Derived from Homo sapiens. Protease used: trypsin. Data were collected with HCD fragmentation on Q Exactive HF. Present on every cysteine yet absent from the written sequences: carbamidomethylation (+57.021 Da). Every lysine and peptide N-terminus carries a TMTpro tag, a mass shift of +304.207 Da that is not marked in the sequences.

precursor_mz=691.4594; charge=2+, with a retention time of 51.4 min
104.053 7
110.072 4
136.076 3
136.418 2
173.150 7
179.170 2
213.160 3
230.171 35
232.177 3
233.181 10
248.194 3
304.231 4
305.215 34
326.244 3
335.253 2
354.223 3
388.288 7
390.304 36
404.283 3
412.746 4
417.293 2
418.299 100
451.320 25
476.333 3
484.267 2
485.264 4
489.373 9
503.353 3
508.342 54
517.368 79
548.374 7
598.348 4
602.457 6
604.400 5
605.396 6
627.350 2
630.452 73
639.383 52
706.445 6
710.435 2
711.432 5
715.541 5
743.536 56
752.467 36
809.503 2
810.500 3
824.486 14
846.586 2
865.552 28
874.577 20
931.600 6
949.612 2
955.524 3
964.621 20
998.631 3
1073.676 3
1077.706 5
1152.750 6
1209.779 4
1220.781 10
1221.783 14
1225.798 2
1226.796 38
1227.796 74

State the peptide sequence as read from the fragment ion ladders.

Precursor: m/z 691.4594; charge: 2+; neutral mass: 1380.904 Da.

Here is the y series, read from the C-terminus and starting from water plus a proton (19.018):
y1 451.320: +432.302 = K(+304.21)
y2 508.342: +57.022 = G
y3 639.383: +131.041 = M
y4 752.467: +113.084 = L/I
y5 865.552: +113.085 = L/I
y6 964.621: +99.069 = V
From the last y ion up to MH+: 417.29 = L/I with the terminal +304.21

b series, reading in from the N-terminus, initial value a proton (1.007):
b1 418.299: +417.292 = L/I with the terminal +304.21
b2 517.368: +99.069 = V
b3 630.452: +113.084 = L/I
b4 743.536: +113.084 = L/I
b5 874.577: +131.041 = M
b6 931.600: +57.023 = G
From the last b ion up to MH+ less water: 432.30 = K(+304.21)

Answer: the peptide is LVLLMGK, with calculated mass 1380.902 Da. The masses do not tell L from I, so that choice is not read from the ladders.

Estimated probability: 99%
Fragment matches:
104.053	imm. M
213.160	int VL
305.215	intact tag
326.244	int VLL
390.304	a1
418.299	b1
451.320	y1
489.373	a2
508.342	y2
517.368	b2
602.457	a3
630.452	b3
639.383	y3
715.541	a4
743.536	b4
752.467	y4
846.586	a5
865.552	y5
874.577	b5
931.600	b6
964.621	y6